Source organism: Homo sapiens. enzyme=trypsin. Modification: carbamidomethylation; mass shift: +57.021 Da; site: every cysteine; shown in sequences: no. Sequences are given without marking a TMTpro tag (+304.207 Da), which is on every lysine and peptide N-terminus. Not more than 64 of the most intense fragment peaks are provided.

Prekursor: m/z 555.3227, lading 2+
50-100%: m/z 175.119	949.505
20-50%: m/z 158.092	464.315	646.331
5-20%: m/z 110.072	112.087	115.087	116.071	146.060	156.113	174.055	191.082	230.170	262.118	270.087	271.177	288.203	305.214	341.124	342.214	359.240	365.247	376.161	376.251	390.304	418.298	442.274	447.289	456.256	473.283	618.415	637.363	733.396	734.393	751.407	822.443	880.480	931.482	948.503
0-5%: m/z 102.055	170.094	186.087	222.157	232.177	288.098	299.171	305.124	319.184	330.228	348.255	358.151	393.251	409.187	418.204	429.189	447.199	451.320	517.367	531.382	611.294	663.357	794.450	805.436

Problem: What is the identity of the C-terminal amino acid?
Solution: Arginine, i.e. R.

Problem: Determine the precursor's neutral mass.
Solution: Neutral mass: 1108.631 Da; formula: (m/z − 1.00728) × 2.

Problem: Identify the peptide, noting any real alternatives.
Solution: AAW[Trp->Kynurenin]NALR (very likely, 90%)

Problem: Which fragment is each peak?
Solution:
y1	175.119
y2	288.203
y3	359.240
y4	473.283
y5	663.357
y6	734.393
b1	376.251
b2	447.289
b3	637.363
b4	751.407
b5	822.443
y1-NH3	158.092
y2-NH3	271.177
y3-NH3	342.214
y4-NH3	456.256
y5-NH3	646.331
b4-H2O	733.396
a1	348.255
a5	794.450
int. NA	186.087
int. AW[Trp->Kynurenin]	262.118
int. NAL	299.171
int. W[Trp->Kynurenin]N	305.124
int. AW[Trp->Kynurenin]N	376.161
int. AW[Trp->Kynurenin]NA	447.199
immonium R-NH3	112.087
tag ion	305.214

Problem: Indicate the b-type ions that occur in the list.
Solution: b1, b2, b3, b4 and b5.

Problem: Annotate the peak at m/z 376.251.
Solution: The ion at m/z 376.251 is b1, corresponding to the first residue (A), charge 1+.